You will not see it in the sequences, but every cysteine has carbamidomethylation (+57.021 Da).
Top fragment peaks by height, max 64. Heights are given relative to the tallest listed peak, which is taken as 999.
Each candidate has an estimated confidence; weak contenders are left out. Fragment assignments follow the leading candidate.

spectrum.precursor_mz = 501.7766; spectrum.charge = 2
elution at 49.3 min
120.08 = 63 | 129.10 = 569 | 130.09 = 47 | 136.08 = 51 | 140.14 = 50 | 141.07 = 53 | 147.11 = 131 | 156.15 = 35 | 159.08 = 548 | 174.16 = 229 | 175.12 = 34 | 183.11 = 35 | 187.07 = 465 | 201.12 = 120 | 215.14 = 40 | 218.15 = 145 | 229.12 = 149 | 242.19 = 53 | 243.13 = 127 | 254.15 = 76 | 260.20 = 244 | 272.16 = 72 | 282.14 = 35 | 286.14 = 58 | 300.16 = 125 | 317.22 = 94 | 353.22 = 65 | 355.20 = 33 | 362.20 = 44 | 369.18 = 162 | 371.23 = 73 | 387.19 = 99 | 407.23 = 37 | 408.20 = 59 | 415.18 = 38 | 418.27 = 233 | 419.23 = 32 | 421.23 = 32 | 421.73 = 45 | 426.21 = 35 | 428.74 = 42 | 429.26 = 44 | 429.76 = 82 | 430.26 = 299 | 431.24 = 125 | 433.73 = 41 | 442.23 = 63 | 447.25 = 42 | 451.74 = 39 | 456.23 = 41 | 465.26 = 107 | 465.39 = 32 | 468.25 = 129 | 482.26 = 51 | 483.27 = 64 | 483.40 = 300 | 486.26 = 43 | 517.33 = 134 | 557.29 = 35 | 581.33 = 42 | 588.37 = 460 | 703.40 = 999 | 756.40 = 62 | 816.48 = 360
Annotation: y1-18 at 129.10, y1-17 at 130.09, y1 at 147.11, a2 at 159.08, b2 at 187.07, y2-17 at 201.12, y2 at 218.15, int LD at 229.12, a3 at 272.16, b3-18 at 282.14, int DAV at 286.14, b3 at 300.16, y3 at 317.22, int AVTV at 371.23, a4 at 387.19, b4 at 415.18, y4 at 418.27, y5 at 517.33, y6 at 588.37, y7 at 703.40, y8 at 816.48
Putative peptide: DALDAVTVAK
How sure: 99%
PTMs: none
Theoretical neutral mass: 1001.5393 Da
Mass error: -0.7 ppm
Explained intensity: 60%
Cleavages seen: 8 of 9
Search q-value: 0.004
Measured neutral mass: 1001.539 Da
Stretches of unproven order: D1-A2

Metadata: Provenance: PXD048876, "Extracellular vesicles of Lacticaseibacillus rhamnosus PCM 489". Conditions of this sample: organism: Lacticaseibacillus rhamnosus; strain: PCM 489; material: extracellular vesicles; medium: MRS agar. Proteins were cut into peptides with trypsin. The instrument in this experiment was Q Exactive HF.